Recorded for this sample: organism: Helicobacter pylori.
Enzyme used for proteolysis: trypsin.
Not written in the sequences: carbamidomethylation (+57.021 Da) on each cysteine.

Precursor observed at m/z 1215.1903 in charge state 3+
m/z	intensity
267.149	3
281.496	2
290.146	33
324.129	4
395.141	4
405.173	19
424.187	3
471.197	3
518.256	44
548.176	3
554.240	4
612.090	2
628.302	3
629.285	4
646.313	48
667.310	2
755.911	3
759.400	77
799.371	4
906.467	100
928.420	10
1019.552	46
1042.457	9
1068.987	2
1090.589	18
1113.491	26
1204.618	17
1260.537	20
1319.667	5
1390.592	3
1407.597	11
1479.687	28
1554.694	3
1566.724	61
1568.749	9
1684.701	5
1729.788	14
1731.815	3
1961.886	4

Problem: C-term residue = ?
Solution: It is arginine (R).

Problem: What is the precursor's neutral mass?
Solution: Take the m/z, subtract 1.00728, multiply what remains by 3, and you get 3642.549 Da.

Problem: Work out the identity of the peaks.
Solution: 290.146 (y_2 +DR); 405.173 (y_3 +D); 518.256 (y_4 +L); 646.313 (y_5 +Q); 759.400 (y_6 +L); 906.467 (y_7 +F); 1019.552 (y_8 +L); 1090.589 (y_9 +A); 1204.618 (y_10 +N); 1319.667 (y_11 +D); 1479.687 (y_12 +C); 1566.724 (y_13 +S); 1729.788 (y_14 +Y); 324.129 (b_3 +DAH); 471.197 (b_4 +F); 799.371 (b_7 +TLN); 928.420 (b_8 +E); 1042.457 (b_9 +N); 1113.491 (b_10 +A); 1260.537 (b_11 +M[+15.9949]); 1407.597 (b_12 +F); 628.302 (y_5-H2O); 629.285 (y_5-NH3); 554.240 (b_5-H2O); 667.310 (b_6-H2O); 395.141 (internal-CAY); 424.187 (internal-FFE)

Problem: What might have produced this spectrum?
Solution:
- DAHFTLNENAM[+15.9949]FFECAYSCDNALFLQLDDR (99%)

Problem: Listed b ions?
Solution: b3, b4, b7, b8, b9, b10, b11 and b12.

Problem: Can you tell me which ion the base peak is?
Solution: Ion: y_7. m/z: 906.467. Corresponds to the last 7 residues (FLQLDDR), charge 1+.

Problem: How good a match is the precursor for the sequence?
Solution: Theory gives m/z 1215.1903; the error is then 0.0 ppm.